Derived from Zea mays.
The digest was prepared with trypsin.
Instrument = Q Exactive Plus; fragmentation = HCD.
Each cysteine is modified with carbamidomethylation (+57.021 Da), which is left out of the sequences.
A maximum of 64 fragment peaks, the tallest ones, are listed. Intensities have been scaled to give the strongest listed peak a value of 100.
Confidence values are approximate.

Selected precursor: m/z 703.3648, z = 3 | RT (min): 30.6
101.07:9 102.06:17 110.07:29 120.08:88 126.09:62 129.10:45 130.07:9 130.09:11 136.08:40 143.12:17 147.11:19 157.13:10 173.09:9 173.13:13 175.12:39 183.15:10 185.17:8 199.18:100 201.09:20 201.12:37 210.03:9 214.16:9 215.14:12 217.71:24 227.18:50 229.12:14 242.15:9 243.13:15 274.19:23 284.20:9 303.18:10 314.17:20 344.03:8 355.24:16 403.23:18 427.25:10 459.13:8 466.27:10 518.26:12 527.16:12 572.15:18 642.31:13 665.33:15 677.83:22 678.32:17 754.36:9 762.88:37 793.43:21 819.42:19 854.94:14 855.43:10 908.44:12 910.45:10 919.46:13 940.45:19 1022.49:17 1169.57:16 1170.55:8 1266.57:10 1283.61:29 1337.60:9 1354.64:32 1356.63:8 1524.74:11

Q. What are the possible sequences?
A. ILEAIK(+86.00)ANFNDKFDEVR
Reliability: 99%

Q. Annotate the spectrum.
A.
- y1, 175.12
- y2, 274.19
- y3, 403.23
- y4, 518.26
- y5, 665.33
- y6, 793.43
- y7, 908.44
- y8, 1022.49
- y9, 1169.57
- y10, 1283.61
- y10^2+, 642.31
- y11, 1354.64
- y11^2+, 677.83
- b2, 227.18
- b4, 427.25
- y10-NH3, 1266.57
- y11-NH3, 1337.60
- a2, 199.18
- int. EA-CO, 173.09
- int. EA, 201.09
- int. EV-CO, 201.12
- int. LE-CO, 215.14
- int. EV, 229.12
- int. LE, 243.13
- int. LEA, 314.17
- imm(E), 102.06
- imm(F), 120.08
- y11^2+ isotope, 678.32
- y9 isotope, 1170.55

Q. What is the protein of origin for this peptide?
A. 60S ribosomal protein L7a (Zm00014a_026173, A0A3L6G1Y2), residues 243 to 259 (shared; other genes: 7).

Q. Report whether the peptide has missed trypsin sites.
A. 1 (after K12).